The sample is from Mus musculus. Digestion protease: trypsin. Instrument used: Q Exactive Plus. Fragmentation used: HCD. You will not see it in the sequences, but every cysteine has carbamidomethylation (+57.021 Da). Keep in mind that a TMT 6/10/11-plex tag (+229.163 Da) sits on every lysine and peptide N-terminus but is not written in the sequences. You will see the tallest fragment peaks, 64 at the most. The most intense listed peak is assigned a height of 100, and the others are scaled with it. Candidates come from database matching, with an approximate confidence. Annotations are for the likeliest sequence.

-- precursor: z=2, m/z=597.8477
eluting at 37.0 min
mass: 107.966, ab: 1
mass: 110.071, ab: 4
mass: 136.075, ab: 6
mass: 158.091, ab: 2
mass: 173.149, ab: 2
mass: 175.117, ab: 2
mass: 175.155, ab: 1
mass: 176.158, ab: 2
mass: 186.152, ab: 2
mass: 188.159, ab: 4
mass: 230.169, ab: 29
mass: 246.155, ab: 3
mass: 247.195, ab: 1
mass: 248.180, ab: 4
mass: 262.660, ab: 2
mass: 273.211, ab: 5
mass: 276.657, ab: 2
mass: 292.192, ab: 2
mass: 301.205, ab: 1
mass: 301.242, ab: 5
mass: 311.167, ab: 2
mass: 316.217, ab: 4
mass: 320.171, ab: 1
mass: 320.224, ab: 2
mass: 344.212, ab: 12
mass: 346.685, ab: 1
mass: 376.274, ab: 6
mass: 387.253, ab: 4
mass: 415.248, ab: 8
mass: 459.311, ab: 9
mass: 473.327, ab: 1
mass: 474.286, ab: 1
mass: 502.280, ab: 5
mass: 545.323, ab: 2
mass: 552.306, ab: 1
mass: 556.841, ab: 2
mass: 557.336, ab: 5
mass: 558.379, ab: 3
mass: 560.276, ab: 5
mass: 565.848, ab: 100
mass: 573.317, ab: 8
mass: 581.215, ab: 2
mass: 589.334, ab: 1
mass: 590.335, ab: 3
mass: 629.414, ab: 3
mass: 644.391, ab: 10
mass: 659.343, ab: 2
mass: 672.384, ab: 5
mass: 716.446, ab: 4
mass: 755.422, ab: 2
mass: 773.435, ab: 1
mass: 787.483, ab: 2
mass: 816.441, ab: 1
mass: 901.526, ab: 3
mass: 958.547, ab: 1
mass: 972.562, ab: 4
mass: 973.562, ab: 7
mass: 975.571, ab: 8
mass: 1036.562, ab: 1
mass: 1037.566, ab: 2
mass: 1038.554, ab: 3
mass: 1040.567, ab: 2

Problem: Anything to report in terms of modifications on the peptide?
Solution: Yep: oxidation on M6.

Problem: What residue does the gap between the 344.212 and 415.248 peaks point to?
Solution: The separation is 71.036, consistent with alanine (A) at residue mass 71.037.

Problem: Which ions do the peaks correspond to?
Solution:
565.85: parent-CH4SO++
230.17: intact tag
344.21: b1
644.39: a5
459.31: y2-CH4SO
415.25: b2
573.32: b4
376.27: y1
502.28: b3
672.38: b5
316.22: a1
387.25: a2
716.45: y5-CH4SO
629.41: y4-CH4SO
558.38: y3-CH4SO
787.48: y6-CH4SO
545.32: a4
755.42: b6-CH4SO
474.29: a3
589.33: parent-NH3++

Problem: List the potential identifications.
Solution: NASAVM(+15.99)K, near certain, 99%